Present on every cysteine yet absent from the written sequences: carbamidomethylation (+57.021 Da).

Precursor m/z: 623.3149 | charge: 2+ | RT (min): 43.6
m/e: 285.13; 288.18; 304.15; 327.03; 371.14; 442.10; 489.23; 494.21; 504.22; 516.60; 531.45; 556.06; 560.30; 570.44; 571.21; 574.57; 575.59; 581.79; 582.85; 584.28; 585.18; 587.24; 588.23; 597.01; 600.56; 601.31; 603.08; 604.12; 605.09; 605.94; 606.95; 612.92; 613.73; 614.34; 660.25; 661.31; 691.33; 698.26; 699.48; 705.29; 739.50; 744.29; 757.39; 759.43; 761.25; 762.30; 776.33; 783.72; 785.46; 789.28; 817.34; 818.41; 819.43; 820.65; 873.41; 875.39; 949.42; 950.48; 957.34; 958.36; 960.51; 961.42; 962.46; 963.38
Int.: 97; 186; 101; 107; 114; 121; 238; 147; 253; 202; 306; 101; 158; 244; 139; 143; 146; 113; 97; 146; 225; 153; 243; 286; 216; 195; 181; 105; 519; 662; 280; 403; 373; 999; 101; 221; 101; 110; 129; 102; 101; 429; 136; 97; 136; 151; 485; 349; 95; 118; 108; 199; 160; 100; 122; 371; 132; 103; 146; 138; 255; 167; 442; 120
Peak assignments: y(2) 304.15, y(4) 489.23, y(9)^2+ 531.45, y(5) 560.30, precursor-H2O^2+ 614.34, y(6) 661.31, b(7) 757.39, y(7) 776.33, y(8) 962.46, y(8) M+1 963.38
Candidate: LAVWDTAGQER
Probability correct: 0.99
Alternative assignments: none close
Elemental formula: C54H84N16O18
Monoisotopic mass: 1244.6149 Da
Mass error: +0.2 ppm
Backbone bonds with an ion: 7 of 10
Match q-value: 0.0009
Precursor neutral mass: 1244.615 Da
Order not shown by the fragments: L1-A2, G8-Q9, E10-R11

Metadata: Enzyme used for proteolysis: trypsin. Fragmentation mode: CID. Fragments were measured at unit resolution, so match them within 0.5 m/z.